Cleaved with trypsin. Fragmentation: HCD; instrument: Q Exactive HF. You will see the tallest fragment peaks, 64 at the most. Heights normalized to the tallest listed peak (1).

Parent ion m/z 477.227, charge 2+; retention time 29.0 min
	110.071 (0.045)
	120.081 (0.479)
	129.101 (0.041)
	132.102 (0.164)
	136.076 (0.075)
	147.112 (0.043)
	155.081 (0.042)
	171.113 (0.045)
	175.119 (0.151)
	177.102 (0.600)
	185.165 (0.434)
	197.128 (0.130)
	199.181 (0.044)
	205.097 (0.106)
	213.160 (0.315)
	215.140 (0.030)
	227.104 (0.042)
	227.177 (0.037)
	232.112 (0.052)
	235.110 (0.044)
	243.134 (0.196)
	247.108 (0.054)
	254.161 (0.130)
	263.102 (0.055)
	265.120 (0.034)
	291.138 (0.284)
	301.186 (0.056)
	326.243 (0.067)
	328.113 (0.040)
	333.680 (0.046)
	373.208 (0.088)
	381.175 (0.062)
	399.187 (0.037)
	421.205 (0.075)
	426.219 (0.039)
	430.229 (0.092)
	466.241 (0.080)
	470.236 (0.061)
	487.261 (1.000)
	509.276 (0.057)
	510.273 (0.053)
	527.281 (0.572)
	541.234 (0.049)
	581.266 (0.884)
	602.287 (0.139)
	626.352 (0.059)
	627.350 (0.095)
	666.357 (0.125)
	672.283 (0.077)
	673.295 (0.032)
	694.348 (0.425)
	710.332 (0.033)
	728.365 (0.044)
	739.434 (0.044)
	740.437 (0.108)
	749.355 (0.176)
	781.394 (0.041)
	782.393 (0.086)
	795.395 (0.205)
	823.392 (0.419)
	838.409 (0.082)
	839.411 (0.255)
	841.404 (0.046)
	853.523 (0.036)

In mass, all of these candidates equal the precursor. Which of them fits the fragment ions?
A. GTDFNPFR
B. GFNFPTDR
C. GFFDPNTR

Candidate C. For the b and y ions, the match counts are 1 for A, 3 for B and 5 for C.

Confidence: 0.98
Fragment matches: F immonium at 120.08 | y1 at 175.12 | a2 at 177.10 | b2 at 205.10 | y4-17 at 470.24 | y4 at 487.26 | y5 at 602.29 | y6 at 749.36
Probable second peptide in the scan: VLLVPGPEK (2+), giving y1 at 147.11 | b2 at 213.16 | b3 at 326.24 | y3 at 373.21 | y4 at 430.23 | y5 at 527.28 | y6 at 626.35 | y7 at 739.43